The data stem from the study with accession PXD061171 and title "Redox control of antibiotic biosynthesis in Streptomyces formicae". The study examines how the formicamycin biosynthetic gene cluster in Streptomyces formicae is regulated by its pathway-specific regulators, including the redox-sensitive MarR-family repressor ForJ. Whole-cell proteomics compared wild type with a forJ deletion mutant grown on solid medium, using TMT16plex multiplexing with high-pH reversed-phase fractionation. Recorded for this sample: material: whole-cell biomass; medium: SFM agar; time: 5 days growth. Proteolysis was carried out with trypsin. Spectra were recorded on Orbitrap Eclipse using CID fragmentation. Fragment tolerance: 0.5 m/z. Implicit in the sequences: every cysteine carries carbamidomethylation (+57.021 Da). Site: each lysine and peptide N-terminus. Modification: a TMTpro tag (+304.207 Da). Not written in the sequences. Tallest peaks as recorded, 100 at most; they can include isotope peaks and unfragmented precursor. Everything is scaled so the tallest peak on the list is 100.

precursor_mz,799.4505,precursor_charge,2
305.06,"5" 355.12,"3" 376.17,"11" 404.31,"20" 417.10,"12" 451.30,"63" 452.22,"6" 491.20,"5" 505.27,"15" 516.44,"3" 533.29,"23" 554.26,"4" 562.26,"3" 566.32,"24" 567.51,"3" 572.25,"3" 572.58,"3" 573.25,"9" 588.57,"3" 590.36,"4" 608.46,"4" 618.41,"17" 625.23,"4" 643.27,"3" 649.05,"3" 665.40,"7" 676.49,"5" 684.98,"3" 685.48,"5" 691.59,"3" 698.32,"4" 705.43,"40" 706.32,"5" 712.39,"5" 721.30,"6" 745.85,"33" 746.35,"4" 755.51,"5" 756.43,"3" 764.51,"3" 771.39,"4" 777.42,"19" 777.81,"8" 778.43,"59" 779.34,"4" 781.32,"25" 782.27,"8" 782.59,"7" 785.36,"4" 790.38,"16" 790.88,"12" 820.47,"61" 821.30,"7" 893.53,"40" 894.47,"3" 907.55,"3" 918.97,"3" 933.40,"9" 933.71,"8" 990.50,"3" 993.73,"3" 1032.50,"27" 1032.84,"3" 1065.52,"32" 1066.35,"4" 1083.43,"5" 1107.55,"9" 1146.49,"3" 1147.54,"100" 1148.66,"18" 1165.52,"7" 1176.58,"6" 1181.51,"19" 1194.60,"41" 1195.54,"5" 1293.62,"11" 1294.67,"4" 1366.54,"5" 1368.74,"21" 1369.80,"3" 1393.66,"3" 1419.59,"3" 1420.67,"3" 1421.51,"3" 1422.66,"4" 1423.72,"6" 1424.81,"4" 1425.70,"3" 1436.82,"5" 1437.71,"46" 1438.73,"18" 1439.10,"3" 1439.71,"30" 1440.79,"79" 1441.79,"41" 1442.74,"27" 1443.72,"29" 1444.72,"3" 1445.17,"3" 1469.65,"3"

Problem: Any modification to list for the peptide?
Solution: None to report.

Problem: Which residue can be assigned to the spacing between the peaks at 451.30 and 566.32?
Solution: Measured gap 115.02 versus residue mass 115.03: a match to aspartate (D).

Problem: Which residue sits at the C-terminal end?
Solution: K = lysine.

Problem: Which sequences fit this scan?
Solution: VEGDDLVDK
Match confidence: 99%

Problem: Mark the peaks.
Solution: b8 (1147.54); y1 (451.30); b5 (820.47); y4 (778.43); y8 (1194.60); b4 (705.43); y5 (893.53); y7 (1065.52); b7 (1032.50); y2 (566.32); b2 (533.29); b1 (404.31); b8 isotope (1148.66); parent-H2O 2+ (790.38); a2 (505.27); a1 (376.17); b6 (933.40); y3 (665.40); b5 isotope (821.30); y8-H2O (1176.58); y1 isotope (452.22); b4 isotope (706.32); y8 isotope (1195.54); b3 (590.36); y7 isotope (1066.35); y4 isotope (779.34); y5 isotope (894.47); y6-H2O (990.50); a3 (562.26); y2 isotope (567.51); b3-H2O (572.25)

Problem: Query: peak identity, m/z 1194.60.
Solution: m/z 1194.60, ion y8, the last 8 residues (EGDDLVDK), charge 1+.

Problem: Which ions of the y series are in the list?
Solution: y1, y2, y3, y4, y5, y7 and y8.

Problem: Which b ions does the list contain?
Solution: b1, b2, b3, b4, b5, b6, b7 and b8.